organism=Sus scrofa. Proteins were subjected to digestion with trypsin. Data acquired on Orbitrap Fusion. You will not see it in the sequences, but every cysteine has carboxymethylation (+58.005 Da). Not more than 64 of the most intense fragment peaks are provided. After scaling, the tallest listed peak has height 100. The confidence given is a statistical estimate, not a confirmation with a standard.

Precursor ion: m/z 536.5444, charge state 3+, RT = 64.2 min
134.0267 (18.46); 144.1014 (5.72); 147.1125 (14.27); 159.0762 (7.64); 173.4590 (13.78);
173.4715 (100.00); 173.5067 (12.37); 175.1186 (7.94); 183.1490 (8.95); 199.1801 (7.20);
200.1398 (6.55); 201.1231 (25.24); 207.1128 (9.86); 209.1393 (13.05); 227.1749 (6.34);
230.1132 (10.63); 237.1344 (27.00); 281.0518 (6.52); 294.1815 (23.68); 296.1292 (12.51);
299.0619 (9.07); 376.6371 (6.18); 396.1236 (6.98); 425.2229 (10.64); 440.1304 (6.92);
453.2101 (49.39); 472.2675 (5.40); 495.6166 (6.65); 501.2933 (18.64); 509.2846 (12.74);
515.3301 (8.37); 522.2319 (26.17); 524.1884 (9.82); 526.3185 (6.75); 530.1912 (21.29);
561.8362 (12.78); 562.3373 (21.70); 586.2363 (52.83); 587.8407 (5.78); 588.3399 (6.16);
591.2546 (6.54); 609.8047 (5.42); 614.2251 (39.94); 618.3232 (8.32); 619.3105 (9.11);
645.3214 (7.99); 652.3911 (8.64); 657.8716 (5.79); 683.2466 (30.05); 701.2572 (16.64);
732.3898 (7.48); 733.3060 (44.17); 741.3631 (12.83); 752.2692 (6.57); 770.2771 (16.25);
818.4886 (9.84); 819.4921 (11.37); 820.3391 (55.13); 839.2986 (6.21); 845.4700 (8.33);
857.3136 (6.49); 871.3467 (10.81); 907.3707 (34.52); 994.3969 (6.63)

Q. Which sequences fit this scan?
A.
1. HVTDCSSSFCMFK | 0.99

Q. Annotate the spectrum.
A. 147.1125 [y_1], 201.1231 [int VT], 209.1393 [a_2], 237.1344 [b_2], 294.1815 [y_2], 396.1236 [int SFC], 425.2229 [y_3], 440.1304 [int FCM], 453.2101 [b_4], 586.2363 [y_4], 614.2251 [b_5], 683.2466 [b_6-H2O], 701.2572 [b_6], 733.3060 [y_5], 770.2771 [b_7-H2O], 820.3391 [y_6], 857.3136 [b_8-H2O], 907.3707 [y_7], 994.3969 [y_8]

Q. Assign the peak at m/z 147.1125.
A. Ion: y_1. m/z: 147.1125. Corresponds to the last residue (K), charge 1+.

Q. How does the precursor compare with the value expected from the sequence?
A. The calculated value is m/z 536.5440, and the resulting error is +0.7 ppm.

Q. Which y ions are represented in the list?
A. y1, y2, y3, y4, y5, y6, y7 and y8.

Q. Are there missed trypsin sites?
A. Zero.